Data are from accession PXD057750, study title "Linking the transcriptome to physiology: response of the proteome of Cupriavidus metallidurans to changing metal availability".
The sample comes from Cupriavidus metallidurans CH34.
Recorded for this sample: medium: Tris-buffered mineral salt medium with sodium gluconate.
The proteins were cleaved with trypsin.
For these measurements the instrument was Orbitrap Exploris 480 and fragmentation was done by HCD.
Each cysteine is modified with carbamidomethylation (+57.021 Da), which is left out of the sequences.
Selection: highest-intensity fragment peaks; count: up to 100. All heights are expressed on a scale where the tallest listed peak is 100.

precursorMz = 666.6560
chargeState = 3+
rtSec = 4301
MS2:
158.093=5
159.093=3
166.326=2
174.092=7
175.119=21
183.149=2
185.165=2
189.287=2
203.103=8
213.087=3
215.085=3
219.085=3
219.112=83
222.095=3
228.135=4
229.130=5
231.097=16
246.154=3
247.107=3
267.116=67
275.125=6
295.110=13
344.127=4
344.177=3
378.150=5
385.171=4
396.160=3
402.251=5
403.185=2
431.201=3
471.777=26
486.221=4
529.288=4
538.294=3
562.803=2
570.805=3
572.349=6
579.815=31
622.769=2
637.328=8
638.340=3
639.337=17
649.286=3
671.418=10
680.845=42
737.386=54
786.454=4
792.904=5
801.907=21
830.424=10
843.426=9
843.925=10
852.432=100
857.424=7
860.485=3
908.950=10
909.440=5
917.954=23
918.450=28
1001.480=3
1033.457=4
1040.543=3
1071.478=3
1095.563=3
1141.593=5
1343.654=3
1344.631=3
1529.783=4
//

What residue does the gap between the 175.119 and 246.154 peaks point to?
Peak-to-peak difference 71.035; matches alanine (A), residue mass 71.037.

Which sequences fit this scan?
1. YMTELSDTDRDVVAGVAR 99%

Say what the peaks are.
y1 175.119, y2 246.154, y4 402.251, y6 572.349, y7 671.418, y8 786.454, y9^2+ 471.777, y10^2+ 529.288, y11^2+ 579.815, y12^2+ 637.328, y13^2+ 680.845, y14^2+ 737.386, y15^2+ 801.907, y16^2+ 852.432, y17^2+ 917.954, b2 295.110, b3 396.160, y1-NH3 158.093, y2-NH3 229.130, y10-NH3 1040.543, y11-NH3 1141.593, y11-H2O^2+ 570.805, y13-NH3 1343.654, y15-H2O^2+ 792.904, y16-H2O^2+ 843.426, y16-NH3^2+ 843.925, y17-H2O^2+ 908.950, y17-NH3^2+ 909.440, b3-H2O 378.150, a2 267.116, internal-TE-CO 203.103, internal-TE-H2O 213.087, internal-VAG 228.135, internal-TE 231.097, y17^2+ iso1 918.450

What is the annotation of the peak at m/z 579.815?
Ion: y11^2+. m/z: 579.815. Corresponds to the last 11 residues (TDRDVVAGVAR), charge 2+.

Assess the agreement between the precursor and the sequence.
We calculate m/z 666.6581, so the error is -3.1 ppm.

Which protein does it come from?
HTH cro/C1-type domain-containing protein (Rmet_0965, Q1LPS5), residues 103 to 120.

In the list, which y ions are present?
y1, y2, y4, y6, y7, y8, y9, y10, y11, y12, y13, y14, y15, y16 and y17.